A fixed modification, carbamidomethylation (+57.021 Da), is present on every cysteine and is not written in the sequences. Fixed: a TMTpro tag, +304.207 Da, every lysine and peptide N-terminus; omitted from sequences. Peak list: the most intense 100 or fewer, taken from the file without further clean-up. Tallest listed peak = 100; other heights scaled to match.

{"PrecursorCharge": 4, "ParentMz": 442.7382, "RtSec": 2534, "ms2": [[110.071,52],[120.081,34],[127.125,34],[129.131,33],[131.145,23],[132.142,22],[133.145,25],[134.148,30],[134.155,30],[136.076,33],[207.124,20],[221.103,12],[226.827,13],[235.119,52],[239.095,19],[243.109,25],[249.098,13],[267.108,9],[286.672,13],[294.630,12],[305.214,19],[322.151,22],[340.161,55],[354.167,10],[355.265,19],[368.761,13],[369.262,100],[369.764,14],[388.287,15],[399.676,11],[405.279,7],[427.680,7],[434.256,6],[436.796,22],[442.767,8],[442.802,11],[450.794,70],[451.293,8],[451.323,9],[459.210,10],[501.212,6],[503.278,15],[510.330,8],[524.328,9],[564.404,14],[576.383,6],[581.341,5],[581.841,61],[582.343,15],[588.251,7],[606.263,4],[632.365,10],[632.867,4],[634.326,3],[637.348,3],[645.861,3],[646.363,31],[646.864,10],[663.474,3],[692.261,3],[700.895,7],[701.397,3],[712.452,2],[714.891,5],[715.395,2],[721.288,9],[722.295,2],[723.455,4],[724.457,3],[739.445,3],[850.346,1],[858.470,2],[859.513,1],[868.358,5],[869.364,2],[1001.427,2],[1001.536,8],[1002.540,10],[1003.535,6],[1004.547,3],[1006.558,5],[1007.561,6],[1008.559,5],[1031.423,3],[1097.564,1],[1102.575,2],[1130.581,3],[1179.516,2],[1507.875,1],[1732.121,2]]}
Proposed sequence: KYFDEHPHS - 99%
Formula: C69[13C]14H120N16[15N]4O22
Theoretical neutral mass: 1766.9237 Da
Error: -0.0 ppm
Source protein: Riboflavin biosynthesis protein (ribC, Q6MMW6)
Measured neutral mass: 1766.924 Da
Order not shown by the fragments: H8-S9
Assigned peaks:
110.071,imm H
120.081,imm F
127.125,tag reporter
129.131,tag reporter
131.145,tag reporter
132.142,tag reporter
133.145,tag reporter
134.148,tag reporter
134.155,tag reporter
136.076,imm Y
207.124,int(HP-28)
235.119,int(HP)
243.109,y2
249.098,int(EH-18)
267.108,int(EH)
294.630,y5-18(2+)
305.214,tag ion
322.151,y3-18
340.161,y3
369.262,b1(2+)
369.764,b1(2+) iso1
450.794,b2(2+)
451.293,b2(2+) iso1
459.210,y4-18
524.328,b3(2+)
581.841,b4(2+)
582.343,b4(2+) iso1
588.251,y5-18
606.263,y5
646.363,b5(2+)
646.864,b5(2+) iso1
714.891,b6(2+)
715.395,b6(2+) iso1
721.288,y6
722.295,y6 iso1
850.346,y7-18
868.358,y7
869.364,y7 iso1
1031.423,y8

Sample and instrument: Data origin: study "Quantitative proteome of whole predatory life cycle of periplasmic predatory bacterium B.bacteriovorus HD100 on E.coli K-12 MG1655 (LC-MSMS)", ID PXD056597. Sample organism: Bdellovibrio bacteriovorus HD100. The sample: strain: HD100 and K-12 MG1655; material: cell pellet; genotype: wild type; medium: Ca/HEPES buffer. Proteins were cut into peptides with trypsin. The mass spectrometer was Orbitrap Fusion Lumos.